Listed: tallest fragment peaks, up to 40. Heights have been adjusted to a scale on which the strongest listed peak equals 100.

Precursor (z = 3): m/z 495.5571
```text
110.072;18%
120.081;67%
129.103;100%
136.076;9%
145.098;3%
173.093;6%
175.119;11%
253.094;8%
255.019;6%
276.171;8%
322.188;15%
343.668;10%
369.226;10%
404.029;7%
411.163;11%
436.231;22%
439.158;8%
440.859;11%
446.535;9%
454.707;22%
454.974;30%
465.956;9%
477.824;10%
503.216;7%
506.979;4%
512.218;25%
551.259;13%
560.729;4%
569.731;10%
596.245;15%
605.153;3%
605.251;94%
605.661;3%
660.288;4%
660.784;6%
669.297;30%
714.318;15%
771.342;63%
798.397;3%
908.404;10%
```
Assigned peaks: 605.251 y10^2+ | 120.081 immonium F | 771.342 b7 | 669.297 y11^2+ | 512.218 y8^2+ | 436.231 y3 | 454.707 y7^2+ | 110.072 immonium H | 596.245 y10-H2O^2+ | 714.318 b6 | 322.188 y2 | 551.259 y4 | 175.119 y1 | 569.731 y9^2+ | 908.404 y7 | 446.535 y11^3+ | 136.076 immonium Y | 439.158 internal AN(deam)DH | 253.094 internal DH | 276.171 b2 | 503.216 y8-H2O^2+ | 660.784 y11-NH3^2+ | 560.729 y9-H2O^2+ | 660.288 y11-H2O^2+
Sequence: FKAN(deam)DHGYDNFR, very strong, 99%
PTMs: deamidation on N4; Formula: C66H89N19O21; Monoisotopic mass: 1483.6480 Da; Matched intensity: 69%; Source protein: Endothelin receptor type B (EDNRB, P24530); Taxon: Homo sapiens; Residues whose order the peaks leave open: none

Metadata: Biological source: Homo sapiens. Digestion protease: trypsin. The spectra were recorded with HCD fragmentation.